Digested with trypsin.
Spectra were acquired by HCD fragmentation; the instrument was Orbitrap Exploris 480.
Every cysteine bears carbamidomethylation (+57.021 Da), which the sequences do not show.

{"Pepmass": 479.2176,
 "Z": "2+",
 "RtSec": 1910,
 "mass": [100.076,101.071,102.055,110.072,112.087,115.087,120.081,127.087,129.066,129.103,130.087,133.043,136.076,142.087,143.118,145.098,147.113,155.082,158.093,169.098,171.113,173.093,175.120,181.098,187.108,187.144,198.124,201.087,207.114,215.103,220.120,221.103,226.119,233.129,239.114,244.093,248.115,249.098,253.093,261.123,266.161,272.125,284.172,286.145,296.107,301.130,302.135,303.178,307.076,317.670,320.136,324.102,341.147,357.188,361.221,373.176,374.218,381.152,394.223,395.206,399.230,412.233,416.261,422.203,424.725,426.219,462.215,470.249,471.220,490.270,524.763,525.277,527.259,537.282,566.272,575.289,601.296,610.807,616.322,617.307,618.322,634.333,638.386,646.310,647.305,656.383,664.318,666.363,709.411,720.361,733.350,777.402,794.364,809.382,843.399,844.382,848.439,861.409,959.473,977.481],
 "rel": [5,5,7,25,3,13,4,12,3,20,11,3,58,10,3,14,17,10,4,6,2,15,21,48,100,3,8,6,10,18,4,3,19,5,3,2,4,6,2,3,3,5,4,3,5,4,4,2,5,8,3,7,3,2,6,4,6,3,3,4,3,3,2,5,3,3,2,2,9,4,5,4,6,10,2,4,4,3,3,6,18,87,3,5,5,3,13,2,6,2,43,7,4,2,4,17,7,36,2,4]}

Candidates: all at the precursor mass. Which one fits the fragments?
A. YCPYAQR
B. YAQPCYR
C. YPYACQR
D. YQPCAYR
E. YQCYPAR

Final answer: A, YCPYAQR.

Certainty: high, 99%
Identified fragments:
imm Q: 101.071
imm R-17: 112.087
imm C(cam): 133.043
imm Y: 136.076
y1-17: 158.093
y1: 175.120
a2: 296.107
y2: 303.178
y5^2: 317.670
b2: 324.102
y3-17: 357.188
y3: 374.218
y4: 537.282
y5-17: 617.307
y5: 634.333
y6: 794.364
Probable co-eluting peptide: DVATAEALHDQHK (3+, m/z 478.90): y1 147.113, b2 215.103, y2 284.172, y3 412.233, y4 527.259, y5 664.318, y6 777.402, y7 848.439, y8 977.481